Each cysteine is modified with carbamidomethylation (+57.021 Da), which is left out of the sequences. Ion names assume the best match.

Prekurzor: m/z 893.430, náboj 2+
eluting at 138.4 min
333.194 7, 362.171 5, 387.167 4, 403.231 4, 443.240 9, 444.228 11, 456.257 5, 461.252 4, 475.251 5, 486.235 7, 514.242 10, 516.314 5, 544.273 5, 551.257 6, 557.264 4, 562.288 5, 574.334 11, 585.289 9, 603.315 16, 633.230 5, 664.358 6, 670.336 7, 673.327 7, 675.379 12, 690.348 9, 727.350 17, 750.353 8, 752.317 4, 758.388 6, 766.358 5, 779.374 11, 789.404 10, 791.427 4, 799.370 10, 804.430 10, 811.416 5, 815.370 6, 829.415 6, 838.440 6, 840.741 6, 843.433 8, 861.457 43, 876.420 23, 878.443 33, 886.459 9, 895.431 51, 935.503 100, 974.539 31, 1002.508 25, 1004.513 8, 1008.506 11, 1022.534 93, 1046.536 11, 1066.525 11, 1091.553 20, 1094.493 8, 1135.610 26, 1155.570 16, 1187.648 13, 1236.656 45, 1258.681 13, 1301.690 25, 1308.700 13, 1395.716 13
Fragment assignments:
- y2 +WK, 333.194
- y3 +Q, 461.252
- y4 +L, 574.334
- y5 +T, 675.379
- y6 +Y, 838.440
- y7 +P, 935.503
- y8 +S, 1022.534
- y9 +L, 1135.610
- y10 +T, 1236.656
- y3-H2O, 443.240
- y3-NH3, 444.228
- y8-H2O, 1004.513
- b7-H2O, 633.230
- internal PYT, 362.171
- internal PYTL, 475.251
- internal PYTLQ, 603.315
Top hit: SGSCSATLSPYTLQWK
Probability: 0.99
Modified residues: only the fixed ones
Formula: C78H120N20O26S
Matched intensity: 39%
Cleavages seen: 9 of 15
Protein: Signal recognition particle protein, putative (BN1205_079880, V4ZHI2)
Location: 41-56

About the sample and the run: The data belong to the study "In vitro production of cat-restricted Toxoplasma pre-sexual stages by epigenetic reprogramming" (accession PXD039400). Species listed for the study: Homo sapiens and Toxoplasma gondii RH. The digestion used trypsin. Data acquired on Q Exactive HF.